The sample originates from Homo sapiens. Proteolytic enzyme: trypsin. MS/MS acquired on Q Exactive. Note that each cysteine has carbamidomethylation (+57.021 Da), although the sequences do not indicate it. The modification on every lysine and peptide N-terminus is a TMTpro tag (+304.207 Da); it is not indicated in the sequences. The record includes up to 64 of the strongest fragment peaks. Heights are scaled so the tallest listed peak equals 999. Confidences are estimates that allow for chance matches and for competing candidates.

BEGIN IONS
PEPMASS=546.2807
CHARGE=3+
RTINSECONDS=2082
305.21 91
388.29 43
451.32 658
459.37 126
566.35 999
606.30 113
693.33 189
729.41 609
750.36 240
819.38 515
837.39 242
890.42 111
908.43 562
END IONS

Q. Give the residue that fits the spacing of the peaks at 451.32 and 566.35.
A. The match is aspartate (D): gap 115.03, residue mass 115.03.

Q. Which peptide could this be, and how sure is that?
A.
1) EDGSGSAYDK: 99%

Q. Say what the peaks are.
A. 566.35 = y2 | 451.32 = y1 | 729.41 = y3 | 908.43 = b7 | 819.38 = b6-18 | 837.39 = b6 | 750.36 = b5 | 693.33 = b4 | 606.30 = b3 | 890.42 = b7-18 | 305.21 = intact tag

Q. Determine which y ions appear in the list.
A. y1, y2 and y3.